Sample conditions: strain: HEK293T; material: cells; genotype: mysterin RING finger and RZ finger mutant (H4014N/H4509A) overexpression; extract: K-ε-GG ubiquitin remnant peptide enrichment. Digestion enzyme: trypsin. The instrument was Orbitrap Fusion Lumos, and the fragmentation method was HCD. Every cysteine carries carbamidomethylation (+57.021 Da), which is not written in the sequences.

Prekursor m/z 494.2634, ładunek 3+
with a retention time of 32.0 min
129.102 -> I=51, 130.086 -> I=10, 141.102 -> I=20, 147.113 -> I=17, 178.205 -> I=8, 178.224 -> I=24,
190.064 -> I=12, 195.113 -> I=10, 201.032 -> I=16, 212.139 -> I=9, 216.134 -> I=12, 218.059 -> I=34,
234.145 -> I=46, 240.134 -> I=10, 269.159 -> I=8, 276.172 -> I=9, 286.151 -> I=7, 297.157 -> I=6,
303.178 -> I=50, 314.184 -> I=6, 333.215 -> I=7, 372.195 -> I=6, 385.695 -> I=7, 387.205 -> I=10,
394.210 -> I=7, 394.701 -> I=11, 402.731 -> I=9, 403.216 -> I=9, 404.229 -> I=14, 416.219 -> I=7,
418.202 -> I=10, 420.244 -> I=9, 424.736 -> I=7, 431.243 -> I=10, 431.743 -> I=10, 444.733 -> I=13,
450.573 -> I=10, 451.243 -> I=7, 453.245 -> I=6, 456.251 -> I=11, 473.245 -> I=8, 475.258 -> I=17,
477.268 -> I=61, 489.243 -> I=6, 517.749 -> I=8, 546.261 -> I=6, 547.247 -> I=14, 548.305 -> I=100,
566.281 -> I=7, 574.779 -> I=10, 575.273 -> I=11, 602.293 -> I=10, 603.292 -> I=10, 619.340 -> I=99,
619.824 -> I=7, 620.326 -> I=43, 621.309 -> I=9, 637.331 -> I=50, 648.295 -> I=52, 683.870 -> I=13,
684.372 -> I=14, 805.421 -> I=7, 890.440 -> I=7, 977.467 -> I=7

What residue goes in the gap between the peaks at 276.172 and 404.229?
Difference 128.057, in line with glutamine (Q) (residue mass 128.059).

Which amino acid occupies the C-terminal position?
The residue is lysine (K).

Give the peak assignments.
548.31 = y6 | 619.34 = y7 | 477.27 = y5 | 129.10 = y1-H2O | 234.15 = y2 | 147.11 = y1 | 404.23 = b3 | 216.13 = y2-H2O | 130.09 = y1-NH3 | 387.21 = b3-NH3 | 431.74 = y8++ isotope | 431.24 = y8++ | 602.29 = b5-H2O | 420.24 = y4 | 403.22 = y4-NH3 | 276.17 = b2 | 473.25 = b4-H2O | 333.22 = y3 | 566.28 = b10-NH3++

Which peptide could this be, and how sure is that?
KFQSEK[GG]AAGSVSK
Est. probability: 99%